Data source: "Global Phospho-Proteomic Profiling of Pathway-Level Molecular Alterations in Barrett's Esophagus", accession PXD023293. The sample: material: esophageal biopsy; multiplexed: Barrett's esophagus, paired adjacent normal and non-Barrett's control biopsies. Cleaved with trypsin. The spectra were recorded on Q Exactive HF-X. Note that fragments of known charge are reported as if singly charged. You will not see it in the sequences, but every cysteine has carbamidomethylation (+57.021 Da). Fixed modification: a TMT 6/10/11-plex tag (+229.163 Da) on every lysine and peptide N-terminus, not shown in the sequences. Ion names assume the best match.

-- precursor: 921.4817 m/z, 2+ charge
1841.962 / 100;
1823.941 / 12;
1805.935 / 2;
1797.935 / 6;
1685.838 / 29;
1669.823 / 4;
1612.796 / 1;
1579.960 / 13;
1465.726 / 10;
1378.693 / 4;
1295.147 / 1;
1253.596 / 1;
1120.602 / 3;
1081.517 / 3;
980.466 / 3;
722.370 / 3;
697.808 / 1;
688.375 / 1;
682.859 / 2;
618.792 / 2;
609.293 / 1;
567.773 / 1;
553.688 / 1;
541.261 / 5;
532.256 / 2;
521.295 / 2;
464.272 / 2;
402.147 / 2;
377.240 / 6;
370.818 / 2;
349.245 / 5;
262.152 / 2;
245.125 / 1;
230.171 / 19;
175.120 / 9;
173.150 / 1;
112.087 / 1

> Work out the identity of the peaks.
imm. R-NH3 = 112.087; y1 = 175.120; tag ion = 230.171; y2-NH3 = 245.125; y2 = 262.152; a1 = 349.245; b1 = 377.240; b2 = 464.272; b3 = 521.295; b5 = 722.370; b8 = 980.466; b9 = 1081.517; y11 = 1120.602; b11 = 1253.596; y14 = 1378.693; y15 = 1465.726; precursor = 1841.962

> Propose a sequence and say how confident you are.
FSGSNSGNTATLTISR
ID confidence: secure, 99%

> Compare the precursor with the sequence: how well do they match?
Calc. m/z 921.4814, error +0.4 ppm.